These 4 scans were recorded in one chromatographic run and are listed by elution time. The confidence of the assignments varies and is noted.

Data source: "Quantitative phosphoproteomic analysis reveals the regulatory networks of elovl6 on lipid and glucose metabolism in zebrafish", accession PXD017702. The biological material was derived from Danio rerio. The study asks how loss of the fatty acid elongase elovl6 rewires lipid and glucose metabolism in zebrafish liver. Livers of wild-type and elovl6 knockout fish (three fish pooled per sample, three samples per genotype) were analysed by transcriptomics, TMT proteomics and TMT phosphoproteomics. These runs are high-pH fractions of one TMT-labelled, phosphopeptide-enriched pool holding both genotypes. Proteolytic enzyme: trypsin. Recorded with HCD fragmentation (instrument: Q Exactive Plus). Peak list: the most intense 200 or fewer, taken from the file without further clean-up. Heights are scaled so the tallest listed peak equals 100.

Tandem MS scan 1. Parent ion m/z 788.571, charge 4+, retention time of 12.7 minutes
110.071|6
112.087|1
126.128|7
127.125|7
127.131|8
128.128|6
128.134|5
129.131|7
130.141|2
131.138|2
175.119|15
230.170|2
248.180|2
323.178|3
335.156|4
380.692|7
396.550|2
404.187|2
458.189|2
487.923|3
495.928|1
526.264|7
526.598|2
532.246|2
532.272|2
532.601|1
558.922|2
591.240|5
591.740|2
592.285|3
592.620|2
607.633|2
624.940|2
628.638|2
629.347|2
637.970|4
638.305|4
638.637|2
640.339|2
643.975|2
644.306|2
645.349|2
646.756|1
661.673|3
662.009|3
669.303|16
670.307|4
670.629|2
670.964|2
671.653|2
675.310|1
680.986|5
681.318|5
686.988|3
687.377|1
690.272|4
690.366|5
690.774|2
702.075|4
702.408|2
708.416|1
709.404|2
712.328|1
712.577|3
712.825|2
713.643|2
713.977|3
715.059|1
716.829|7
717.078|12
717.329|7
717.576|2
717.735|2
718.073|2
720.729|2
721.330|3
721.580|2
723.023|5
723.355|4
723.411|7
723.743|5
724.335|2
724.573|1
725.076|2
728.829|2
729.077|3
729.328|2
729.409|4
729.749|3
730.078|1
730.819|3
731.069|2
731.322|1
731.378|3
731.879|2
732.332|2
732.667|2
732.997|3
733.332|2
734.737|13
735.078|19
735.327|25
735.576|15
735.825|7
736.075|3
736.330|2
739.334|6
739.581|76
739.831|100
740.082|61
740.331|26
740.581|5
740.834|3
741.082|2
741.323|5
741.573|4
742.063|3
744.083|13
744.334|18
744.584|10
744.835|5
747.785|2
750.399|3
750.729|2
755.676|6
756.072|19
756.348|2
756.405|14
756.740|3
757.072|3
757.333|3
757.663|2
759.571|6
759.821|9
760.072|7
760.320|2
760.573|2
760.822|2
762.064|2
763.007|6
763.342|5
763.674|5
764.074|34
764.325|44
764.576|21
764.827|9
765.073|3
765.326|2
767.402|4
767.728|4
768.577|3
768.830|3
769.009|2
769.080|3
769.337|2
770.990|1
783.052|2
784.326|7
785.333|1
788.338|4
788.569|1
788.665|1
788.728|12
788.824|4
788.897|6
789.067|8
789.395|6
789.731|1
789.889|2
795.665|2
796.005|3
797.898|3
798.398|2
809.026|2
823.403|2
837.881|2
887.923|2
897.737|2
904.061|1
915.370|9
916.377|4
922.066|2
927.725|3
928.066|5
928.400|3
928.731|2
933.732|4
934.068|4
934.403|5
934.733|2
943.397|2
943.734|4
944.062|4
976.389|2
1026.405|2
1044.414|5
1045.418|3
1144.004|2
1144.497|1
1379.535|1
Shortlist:
* (tmt)-GSRDDK(tmt)TC(cam)T(ph)DS(ph)EHEMDHQNDR 0.60
* (tmt)-GSRDDK(tmt)T(ph)C(cam)TDS(ph)EHEMDHQNDR 0.40
Ion assignments for the leading candidate:
110.071,imm(H)
112.087,imm(R-NH3)
126.128,reporter
127.125,reporter
127.131,reporter
128.128,reporter
128.134,reporter
129.131,reporter
130.141,reporter
131.138,reporter
175.119,y1
230.170,whole tag
323.178,b4 2+
335.156,y5 2+
380.692,b5 2+
404.187,y3
458.189,y7 2+
532.246,y4
558.922,b10 3+
591.240,y9 2+
591.740,y9 2+ isotope
645.349,b4
646.756,y10-H2O 2+
669.303,y5
670.307,y5 isotope
690.272,y11-H3PO4 2+
690.774,y11-H3PO4 2+ isotope
731.378,b9-H3PO4 2+
731.879,b9-H3PO4 2+ isotope
747.785,y12-H3PO4 2+
764.074,parent-H3PO4 4+
764.325,parent-H3PO4 4+ isotope
764.576,parent-H3PO4 4+ 2nd isotope
764.827,parent-H3PO4 4+ 3rd isotope
784.326,y6
785.333,y6 isotope
788.569,parent 4+
788.824,parent 4+ isotope
837.881,b10 2+
915.370,y7
916.377,y7 isotope
1026.405,y8-H2O
1044.414,y8
1045.418,y8 isotope
1379.535,y11-H3PO4

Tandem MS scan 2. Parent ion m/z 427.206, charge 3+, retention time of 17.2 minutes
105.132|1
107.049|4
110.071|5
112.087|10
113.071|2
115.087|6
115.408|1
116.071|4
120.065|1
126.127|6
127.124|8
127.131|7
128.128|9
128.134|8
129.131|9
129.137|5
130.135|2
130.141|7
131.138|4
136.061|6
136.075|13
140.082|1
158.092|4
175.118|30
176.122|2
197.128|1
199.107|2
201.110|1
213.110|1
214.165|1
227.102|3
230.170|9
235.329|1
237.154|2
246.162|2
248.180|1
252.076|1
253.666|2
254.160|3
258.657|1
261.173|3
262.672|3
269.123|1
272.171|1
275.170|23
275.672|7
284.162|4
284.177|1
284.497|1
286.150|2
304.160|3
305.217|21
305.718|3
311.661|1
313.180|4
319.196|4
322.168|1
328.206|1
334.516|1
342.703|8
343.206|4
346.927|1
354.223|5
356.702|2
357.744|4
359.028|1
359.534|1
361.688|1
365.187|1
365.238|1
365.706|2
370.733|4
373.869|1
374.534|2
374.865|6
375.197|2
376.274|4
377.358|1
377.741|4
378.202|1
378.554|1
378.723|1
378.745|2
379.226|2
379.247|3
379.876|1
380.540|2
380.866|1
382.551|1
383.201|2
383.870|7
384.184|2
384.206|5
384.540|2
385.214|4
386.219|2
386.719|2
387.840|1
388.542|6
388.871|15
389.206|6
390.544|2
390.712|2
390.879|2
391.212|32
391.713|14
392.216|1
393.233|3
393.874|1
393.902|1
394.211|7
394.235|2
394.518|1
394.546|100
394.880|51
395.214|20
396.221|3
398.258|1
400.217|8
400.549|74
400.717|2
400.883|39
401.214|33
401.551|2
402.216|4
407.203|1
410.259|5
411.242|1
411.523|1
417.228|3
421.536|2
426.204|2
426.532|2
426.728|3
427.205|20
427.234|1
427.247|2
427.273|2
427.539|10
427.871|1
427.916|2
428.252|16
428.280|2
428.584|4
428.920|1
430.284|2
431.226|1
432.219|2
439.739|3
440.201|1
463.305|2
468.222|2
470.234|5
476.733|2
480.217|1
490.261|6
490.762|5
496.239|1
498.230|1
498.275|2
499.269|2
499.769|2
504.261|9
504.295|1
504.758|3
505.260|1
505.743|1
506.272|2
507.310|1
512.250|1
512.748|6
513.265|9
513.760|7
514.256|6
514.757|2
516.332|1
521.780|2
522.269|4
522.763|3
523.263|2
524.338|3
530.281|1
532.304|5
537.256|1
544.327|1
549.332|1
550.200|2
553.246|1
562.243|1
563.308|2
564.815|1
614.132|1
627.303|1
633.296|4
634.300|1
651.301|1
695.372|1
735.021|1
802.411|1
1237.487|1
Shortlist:
* (tmt)-YRYS(ph)PER 0.99
Ion assignments:
112.087,imm(R-NH3)
126.127,reporter
127.124,reporter
127.131,reporter
128.128,reporter
128.134,reporter
129.131,reporter
129.137,reporter
130.135,reporter
130.141,reporter
131.138,reporter
136.075,imm(Y)
158.092,y1-NH3
175.118,y1
176.122,y1 isotope
199.107,internal-PE-CO
201.110,y3 2+
227.102,internal-PE
230.170,whole tag
275.170,b2 2+
275.672,b2 2+ isotope
286.150,y2-H2O
304.160,y2
356.702,b3 2+
365.238,a1
383.201,y3-H2O
384.184,y3-NH3
391.212,b4-H3PO4 2+
391.713,b4-H3PO4 2+ isotope
392.216,b4-H3PO4 2+ 2nd isotope
393.233,b1
394.546,parent-H3PO4 3+
394.880,parent-H3PO4 3+ isotope
395.214,parent-H3PO4 3+ 2nd isotope
427.205,parent 3+
439.739,b5-H3PO4 2+
440.201,b4 2+
470.234,y4-H3PO4
480.217,b5-NH3 2+
504.261,b6-H3PO4 2+
504.758,b6-H3PO4 2+ isotope
505.260,b6-H3PO4 2+ 2nd isotope
532.304,b2-NH3
549.332,b2
550.200,y4-H2O
553.246,b6 2+
633.296,y5-H3PO4
634.300,y5-H3PO4 isotope
695.372,b3-NH3

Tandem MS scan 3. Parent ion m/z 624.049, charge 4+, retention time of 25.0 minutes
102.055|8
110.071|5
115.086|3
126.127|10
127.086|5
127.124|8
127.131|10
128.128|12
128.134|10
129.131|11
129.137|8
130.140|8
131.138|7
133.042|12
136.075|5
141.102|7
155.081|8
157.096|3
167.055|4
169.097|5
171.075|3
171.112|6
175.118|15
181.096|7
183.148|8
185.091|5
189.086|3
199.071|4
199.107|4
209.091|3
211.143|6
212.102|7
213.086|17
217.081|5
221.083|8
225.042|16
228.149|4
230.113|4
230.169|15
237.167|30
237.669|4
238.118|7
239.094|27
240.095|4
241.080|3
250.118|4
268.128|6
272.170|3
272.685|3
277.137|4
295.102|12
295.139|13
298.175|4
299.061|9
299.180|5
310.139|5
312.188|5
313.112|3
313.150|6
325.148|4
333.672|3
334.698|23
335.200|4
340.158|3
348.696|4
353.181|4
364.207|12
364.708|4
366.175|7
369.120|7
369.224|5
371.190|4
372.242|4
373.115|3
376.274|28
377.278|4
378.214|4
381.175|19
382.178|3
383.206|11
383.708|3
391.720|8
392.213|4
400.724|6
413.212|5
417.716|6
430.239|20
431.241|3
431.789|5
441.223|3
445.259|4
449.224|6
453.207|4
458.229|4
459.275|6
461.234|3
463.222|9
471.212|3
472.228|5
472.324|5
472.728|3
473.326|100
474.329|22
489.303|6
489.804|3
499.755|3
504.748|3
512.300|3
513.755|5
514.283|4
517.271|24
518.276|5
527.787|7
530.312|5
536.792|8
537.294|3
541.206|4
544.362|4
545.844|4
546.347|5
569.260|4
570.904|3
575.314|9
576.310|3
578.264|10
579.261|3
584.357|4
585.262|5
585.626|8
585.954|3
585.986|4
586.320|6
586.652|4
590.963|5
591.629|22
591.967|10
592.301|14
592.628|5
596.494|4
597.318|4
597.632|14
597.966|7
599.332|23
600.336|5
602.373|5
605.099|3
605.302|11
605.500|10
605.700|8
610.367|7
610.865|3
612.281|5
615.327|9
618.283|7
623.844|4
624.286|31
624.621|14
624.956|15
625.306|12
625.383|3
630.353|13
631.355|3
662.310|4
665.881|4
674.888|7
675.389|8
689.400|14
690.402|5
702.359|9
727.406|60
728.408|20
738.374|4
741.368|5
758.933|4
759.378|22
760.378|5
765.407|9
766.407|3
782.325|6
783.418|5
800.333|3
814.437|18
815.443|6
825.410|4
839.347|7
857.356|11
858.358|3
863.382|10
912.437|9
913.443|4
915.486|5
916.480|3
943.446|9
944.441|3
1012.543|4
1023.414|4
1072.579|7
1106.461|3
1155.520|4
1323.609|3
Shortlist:
* (tmt)-AASAS(ph)PSC(cam)PDPAPGGTASEPK(tmt) 0.98
Ion assignments:
102.055,imm(E)
126.127,reporter
127.124,reporter
127.131,reporter
128.128,reporter
128.134,reporter
129.131,reporter
129.137,reporter
130.140,reporter
131.138,reporter
133.042,imm(C(cam))
212.102,internal-PGG
230.113,internal-ASA
230.169,whole tag
237.167,y2 2+
237.669,y2 2+ isotope
310.139,internal-PDP
313.150,internal-PGGT
372.242,b2
373.115,internal-C(cam)PD
376.274,y1
377.278,y1 isotope
381.175,internal-PDPA
382.178,internal-PDPA isotope
459.275,b3
473.326,y2
474.329,y2 isotope
512.300,b4-H2O
527.787,y9-H2O 2+
530.312,b4
536.792,y9 2+
537.294,y9 2+ isotope
584.357,y3-H2O
599.332,b5-H3PO4
600.336,b5-H3PO4 isotope
602.373,y3
689.400,y4
690.402,y4 isotope
783.418,b7-H3PO4
863.382,b7-H2O
943.446,b8-H3PO4
944.441,b8-H3PO4 isotope
1023.414,b8-H2O
1072.579,y9
1155.520,b10-H3PO4
1323.609,b12-H3PO4

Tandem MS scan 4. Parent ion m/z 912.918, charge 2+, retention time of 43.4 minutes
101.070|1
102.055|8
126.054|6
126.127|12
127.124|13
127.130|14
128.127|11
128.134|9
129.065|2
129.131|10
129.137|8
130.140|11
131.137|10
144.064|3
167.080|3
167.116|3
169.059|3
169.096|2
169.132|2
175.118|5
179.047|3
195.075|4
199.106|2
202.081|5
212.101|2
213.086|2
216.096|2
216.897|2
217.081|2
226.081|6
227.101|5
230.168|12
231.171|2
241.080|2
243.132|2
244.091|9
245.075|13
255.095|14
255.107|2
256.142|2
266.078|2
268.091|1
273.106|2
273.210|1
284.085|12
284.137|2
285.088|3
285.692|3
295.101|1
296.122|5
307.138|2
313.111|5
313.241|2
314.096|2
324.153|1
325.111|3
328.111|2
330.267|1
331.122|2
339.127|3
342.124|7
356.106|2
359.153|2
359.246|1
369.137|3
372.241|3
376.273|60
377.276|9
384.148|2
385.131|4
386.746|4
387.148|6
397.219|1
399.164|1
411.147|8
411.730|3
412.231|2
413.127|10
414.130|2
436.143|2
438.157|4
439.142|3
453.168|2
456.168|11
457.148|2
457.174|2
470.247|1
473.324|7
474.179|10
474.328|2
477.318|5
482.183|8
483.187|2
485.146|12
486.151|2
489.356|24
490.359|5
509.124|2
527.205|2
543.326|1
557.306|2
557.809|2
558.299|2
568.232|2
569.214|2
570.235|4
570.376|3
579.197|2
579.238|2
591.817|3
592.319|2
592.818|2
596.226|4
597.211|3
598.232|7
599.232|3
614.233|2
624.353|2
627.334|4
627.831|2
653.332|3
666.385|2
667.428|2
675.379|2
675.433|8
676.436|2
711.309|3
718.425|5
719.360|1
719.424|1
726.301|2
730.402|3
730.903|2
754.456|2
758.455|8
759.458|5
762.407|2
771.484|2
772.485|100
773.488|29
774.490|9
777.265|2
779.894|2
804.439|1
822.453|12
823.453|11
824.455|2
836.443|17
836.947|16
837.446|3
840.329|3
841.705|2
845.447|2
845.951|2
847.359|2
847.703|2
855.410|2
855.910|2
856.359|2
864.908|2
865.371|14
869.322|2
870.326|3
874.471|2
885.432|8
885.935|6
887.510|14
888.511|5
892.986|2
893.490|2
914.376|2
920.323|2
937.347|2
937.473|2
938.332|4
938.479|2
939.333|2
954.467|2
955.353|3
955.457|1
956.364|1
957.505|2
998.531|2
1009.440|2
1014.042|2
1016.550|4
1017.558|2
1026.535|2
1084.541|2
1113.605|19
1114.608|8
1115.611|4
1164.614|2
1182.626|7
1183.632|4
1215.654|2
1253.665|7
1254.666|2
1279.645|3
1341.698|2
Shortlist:
* (ac)-TENSAS(ph)PEDPWLK(tmt) 0.99
Ion assignments:
102.055,imm(E)
126.127,reporter
127.124,reporter
127.130,reporter
128.127,reporter
128.134,reporter
129.131,reporter
129.137,reporter
130.140,reporter
131.137,reporter
144.064,b1
199.106,internal-PE-CO
202.081,internal-NS
213.086,internal-DP
216.096,internal-EN-CO
217.081,internal-ED-CO
226.081,internal-EN-H2O
227.101,internal-PE
230.168,whole tag
231.171,whole tag isotope
244.091,internal-EN
245.075,internal-ED
255.095,b2-H2O
256.142,internal-PW-CO
273.106,b2
284.137,internal-PW
313.111,internal-ENS-H2O
331.122,internal-ENS
342.124,internal-PED
359.153,a3
359.246,y1-NH3
369.137,b3-H2O
376.273,y1
377.276,y1 isotope
387.148,b3
397.219,internal-PWL
399.164,internal-DPW
456.168,b4-H2O
457.148,b4-NH3
457.174,b4-H2O isotope
474.179,b4
489.356,y2
490.359,y2 isotope
509.124,internal-S(ph)PED
527.205,b5-H2O
557.306,y7 2+
557.809,y7 2+ isotope
591.817,y8-H3PO4 2+
592.319,y8-H3PO4 2+ isotope
592.818,y8-H3PO4 2+ 2nd isotope
614.233,b6-H3PO4
627.334,y9-H3PO4 2+
627.831,y9-H3PO4 2+ isotope
675.433,y3
676.436,y3 isotope
772.485,y4
773.488,y4 isotope
774.490,y4 2nd isotope
840.329,b8-H3PO4
887.510,y5
888.511,y5 isotope
955.353,b9-H3PO4
956.364,b9-H3PO4 isotope
1016.550,y6
1017.558,y6 isotope
1113.605,y7
1114.608,y7 isotope
1115.611,y7 2nd isotope
1182.626,y8-H3PO4
1183.632,y8-H3PO4 isotope
1253.665,y9-H3PO4
1254.666,y9-H3PO4 isotope